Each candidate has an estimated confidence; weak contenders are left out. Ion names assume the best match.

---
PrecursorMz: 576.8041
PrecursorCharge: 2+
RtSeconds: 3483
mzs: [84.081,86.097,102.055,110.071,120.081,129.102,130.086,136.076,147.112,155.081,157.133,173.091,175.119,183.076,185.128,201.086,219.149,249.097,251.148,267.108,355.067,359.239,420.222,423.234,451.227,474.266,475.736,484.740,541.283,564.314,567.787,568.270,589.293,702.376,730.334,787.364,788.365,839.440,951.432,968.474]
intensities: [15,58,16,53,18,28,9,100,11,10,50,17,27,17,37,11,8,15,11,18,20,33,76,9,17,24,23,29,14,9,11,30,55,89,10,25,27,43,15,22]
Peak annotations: L/I immonium 86.097, E immonium 102.055, H immonium 110.071, a2 157.133, y1 175.119, b2 185.128, internal EH-H2O 249.097, internal HL 251.148, internal EH 267.108, y3 359.239, y7(2+) 420.222, a4 423.234, b4 451.227, y4 474.266, y8-H2O(2+) 475.736, y8(2+) 484.740, y9(2+) 541.283, b5 564.314, y5 589.293, y6 702.376, y7 839.440, y8 968.474
Possible identities: {"ALEHLDDALR": 0.99}
Modifications: none
Chemical formula: C49H81N15O17
Bonds covered: 8 of 9
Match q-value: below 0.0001
Source protein: Response regulator aspartate phosphatase (BATR1942_16300, A0ABM5M287)
Location: 200-209
Precursor neutral mass: 1151.594 Da

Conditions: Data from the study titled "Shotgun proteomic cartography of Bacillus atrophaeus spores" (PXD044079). Sample organism: Bacillus atrophaeus ATCC 9372. The sample: strain: ATCC 9372; material: spores; extract: SDS-PAGE single band, trypsin digest. Enzyme: trypsin. MS used: Q Exactive HF.